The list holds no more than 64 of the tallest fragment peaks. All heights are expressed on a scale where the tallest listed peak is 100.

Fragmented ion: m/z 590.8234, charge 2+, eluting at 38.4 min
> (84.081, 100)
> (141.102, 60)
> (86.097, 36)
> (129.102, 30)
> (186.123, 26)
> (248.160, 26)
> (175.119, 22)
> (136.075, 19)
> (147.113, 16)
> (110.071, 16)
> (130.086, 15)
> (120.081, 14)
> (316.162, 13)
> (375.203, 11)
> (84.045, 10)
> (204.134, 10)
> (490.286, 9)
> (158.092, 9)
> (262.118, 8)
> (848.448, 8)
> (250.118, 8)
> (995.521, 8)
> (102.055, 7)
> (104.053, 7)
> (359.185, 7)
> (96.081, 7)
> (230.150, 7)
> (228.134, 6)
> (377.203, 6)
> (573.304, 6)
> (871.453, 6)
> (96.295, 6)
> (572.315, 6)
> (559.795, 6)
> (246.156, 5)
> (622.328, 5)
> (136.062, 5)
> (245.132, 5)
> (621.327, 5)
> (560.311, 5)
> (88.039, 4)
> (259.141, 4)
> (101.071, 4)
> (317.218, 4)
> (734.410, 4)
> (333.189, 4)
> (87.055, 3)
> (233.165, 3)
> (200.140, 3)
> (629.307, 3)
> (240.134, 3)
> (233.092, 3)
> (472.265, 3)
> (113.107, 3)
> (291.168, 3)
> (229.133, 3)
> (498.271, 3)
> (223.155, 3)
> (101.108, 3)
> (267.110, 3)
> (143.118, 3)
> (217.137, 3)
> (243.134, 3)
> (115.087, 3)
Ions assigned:
m/z 147.113: y1
m/z 248.160: y2
m/z 377.203: y3
m/z 490.286: y4
m/z 621.327: y5
m/z 734.410: y6
m/z 848.448: y7
m/z 995.521: y8
m/z 186.123: b1
m/z 333.189: b2
m/z 129.102: y1-H2O
m/z 130.086: y1-NH3
m/z 230.150: y2-H2O
m/z 316.162: b2-NH3
m/z 375.203: int(FNL)
m/z 84.045: Imm-E-H2O
m/z 84.081: Imm-K-NH3
m/z 86.097: Imm-L/I
m/z 87.055: Imm-N
m/z 101.108: Imm-K
m/z 102.055: Imm-E
m/z 104.053: Imm-M
m/z 120.081: Imm-F
Candidates, best first: {"(cam)-KFNLMLETK": 0.70, "K(cam)FNLMLETK": 0.20}
Protein: Dihydrolipoyl dehydrogenase (lpdA, P0A9P2)
Residues: 229-237
Taxon: Escherichia coli
Measured neutral mass: 1179.632 Da

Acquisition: The sample is from Escherichia coli. Peptides were produced with trypsin as the protease. Data were collected with HCD fragmentation on Q Exactive.